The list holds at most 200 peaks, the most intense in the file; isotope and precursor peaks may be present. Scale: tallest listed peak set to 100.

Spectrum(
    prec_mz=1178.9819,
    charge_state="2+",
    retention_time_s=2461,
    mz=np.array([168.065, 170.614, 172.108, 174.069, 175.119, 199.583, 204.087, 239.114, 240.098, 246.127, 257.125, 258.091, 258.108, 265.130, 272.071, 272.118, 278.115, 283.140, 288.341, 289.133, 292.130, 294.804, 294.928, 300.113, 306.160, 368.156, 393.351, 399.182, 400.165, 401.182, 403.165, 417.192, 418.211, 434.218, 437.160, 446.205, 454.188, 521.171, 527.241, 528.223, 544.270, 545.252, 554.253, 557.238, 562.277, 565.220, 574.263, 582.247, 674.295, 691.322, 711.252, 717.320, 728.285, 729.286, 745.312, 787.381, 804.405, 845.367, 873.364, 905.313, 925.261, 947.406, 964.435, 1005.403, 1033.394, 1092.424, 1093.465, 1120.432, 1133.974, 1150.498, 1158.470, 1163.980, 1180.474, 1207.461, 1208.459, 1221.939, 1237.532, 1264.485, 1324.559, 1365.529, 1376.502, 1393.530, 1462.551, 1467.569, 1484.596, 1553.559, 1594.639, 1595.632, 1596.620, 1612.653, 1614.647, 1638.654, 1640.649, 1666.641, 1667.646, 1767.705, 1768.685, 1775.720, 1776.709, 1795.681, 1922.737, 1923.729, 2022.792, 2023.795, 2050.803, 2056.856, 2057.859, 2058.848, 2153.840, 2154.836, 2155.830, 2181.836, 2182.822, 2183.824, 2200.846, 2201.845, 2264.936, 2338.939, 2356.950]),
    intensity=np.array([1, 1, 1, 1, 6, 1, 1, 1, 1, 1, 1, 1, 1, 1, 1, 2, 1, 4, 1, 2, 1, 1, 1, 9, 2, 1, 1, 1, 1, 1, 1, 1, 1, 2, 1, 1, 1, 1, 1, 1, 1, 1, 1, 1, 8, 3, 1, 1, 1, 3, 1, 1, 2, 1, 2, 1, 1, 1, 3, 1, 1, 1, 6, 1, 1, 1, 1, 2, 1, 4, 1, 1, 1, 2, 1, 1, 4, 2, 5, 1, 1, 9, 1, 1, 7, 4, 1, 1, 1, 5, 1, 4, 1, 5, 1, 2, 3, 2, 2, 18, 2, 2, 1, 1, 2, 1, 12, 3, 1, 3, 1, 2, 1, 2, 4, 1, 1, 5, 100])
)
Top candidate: C[Pyro-carbamidomethyl]RPGQYQC[Carbamidomethyl]SSGEC[Carbamidomethyl]IEQQMR
Reliability: 75%
Precursor neutral mass: 2355.949 Da
Ion assignments:
mz,ion
175.119,y1
306.160,y2
434.218,y3
562.277,y4
691.322,y5
804.405,y6
964.435,y7
1150.498,y9
1237.532,y10
1324.559,y11
1484.596,y12
1612.653,y13
1775.720,y14
2057.859,y17
300.113,b2
454.188,b4
582.247,b5
745.312,b6
873.364,b7
1033.394,b8
1120.432,b9
1207.461,b10
1264.485,b11
1393.530,b12
1553.559,b13
1666.641,b14
1795.681,b15
289.133,y2-NH3
417.192,y3-NH3
544.270,y4-H2O
545.252,y4-NH3
674.295,y5-NH3
787.381,y6-NH3
947.406,y7-NH3
1467.569,y12-NH3
1594.639,y13-H2O
1595.632,y13-NH3
437.160,b4-NH3
565.220,b5-NH3
728.285,b6-NH3
1376.502,b12-NH3
272.118,a2
554.253,a5
1005.403,a8
1365.529,a12
1638.654,a14
2356.950,precursor
240.098,EQ-H2O internal
257.125,QQ internal
258.108,EQ internal
283.140,PGQ internal
292.130,QY internal
403.165,EC[Carbamidomethyl]I internal
446.205,PGQY internal
574.263,PGQYQ internal
729.286,b6-NH3 iso1
1208.459,b10 iso1
1667.646,b14 iso1
1776.709,y14 iso1
2058.848,y17 iso1

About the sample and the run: Sample origin: Schistosoma mansoni. Sample conditions: material: esophageal fragment; time: adult, 45 days after mouse infection. Digestion was done with trypsin.